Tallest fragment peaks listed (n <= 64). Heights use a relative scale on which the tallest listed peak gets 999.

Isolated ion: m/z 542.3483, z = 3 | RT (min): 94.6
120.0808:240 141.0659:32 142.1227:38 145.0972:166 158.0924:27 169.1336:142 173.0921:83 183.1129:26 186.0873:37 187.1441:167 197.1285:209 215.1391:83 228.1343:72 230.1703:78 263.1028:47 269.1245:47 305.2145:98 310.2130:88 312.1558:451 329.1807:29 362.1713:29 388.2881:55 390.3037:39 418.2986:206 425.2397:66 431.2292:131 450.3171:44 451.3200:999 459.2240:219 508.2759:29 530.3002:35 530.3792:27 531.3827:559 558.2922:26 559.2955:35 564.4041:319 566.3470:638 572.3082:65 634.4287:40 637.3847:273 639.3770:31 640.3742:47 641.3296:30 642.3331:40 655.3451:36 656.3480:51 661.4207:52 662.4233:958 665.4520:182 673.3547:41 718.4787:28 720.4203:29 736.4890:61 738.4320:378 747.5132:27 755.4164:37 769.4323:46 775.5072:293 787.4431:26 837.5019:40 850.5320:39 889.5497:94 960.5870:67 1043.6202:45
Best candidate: [TMTpro]-LIMINATIK[TMTpro] 0.99
Elemental formula: C62[13C]14H135N13[15N]4O18S; Theoretical neutral mass: 1624.0243 Da; Bonds covered: 8 of 8; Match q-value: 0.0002; From protein: F-box only protein 7 (Fbxo7, Q68FS3); Protein positions: 258-266; Taxon: Rattus norvegicus; Measured neutral mass: 1624.023 Da; Residues the ladder does not order: none
Fragment matches:
451.3200 → y1
564.4041 → y2
665.4520 → y3
736.4890 → y4
850.5320 → y5
418.2986 → b1
531.3827 → b2
662.4233 → b3
775.5072 → b4
889.5497 → b5
960.5870 → b6
718.4787 → y4-H2O
1043.6202 → b7-H2O
390.3037 → a1
634.4287 → a3
747.5132 → a4
145.0972 → internal AT-CO
158.0924 → internal NA-CO
173.0921 → internal AT
186.0873 → internal NA
187.1441 → internal TI-CO
197.1285 → internal TI-H2O
215.1391 → internal TI
228.1343 → internal IN
305.2145 → intact tag

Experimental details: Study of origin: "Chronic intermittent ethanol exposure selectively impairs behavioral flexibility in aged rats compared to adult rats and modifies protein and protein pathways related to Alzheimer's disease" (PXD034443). Material from Rattus norvegicus was analysed. Conditions of this sample: material: hippocampus; time: young adult (8 weeks old at start); tmt mix: ethanol gavage and water gavage rats; fraction: 3. The digest was prepared with trypsin. The data come from Q Exactive HF.